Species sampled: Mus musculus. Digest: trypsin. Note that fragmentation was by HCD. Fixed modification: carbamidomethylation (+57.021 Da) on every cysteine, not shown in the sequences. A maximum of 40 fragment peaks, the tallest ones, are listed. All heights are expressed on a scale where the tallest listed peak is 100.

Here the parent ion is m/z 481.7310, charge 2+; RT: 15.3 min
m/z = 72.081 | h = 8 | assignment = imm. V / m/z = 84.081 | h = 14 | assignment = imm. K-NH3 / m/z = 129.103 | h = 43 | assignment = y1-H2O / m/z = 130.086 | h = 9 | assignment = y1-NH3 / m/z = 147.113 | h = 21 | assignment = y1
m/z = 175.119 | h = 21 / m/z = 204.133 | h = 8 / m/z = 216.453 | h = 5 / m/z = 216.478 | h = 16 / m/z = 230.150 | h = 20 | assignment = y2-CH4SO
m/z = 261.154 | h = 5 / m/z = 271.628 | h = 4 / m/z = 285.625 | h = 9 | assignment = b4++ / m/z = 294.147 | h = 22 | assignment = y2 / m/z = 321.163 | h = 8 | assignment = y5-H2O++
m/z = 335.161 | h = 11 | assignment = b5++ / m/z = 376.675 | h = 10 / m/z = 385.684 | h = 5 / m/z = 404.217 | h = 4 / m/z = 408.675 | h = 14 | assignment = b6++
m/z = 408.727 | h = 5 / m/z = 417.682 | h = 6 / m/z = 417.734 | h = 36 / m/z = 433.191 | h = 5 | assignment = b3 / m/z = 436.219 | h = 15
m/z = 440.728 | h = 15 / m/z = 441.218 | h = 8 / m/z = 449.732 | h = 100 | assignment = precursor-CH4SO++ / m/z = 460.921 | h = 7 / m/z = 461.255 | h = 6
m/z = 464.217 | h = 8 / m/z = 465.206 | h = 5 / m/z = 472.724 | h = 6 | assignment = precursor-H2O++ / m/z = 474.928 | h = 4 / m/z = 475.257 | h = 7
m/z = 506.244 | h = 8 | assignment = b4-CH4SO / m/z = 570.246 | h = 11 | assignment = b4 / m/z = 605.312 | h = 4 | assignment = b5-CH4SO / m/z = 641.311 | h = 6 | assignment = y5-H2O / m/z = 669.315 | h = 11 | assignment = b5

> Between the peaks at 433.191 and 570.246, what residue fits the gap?
The peaks are 137.055 apart, matching histidine (H) with residue mass 137.059.

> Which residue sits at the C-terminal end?
Lysine, written K.

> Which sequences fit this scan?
{"M[Oxidation]REHVM[Oxidation]K": 0.98}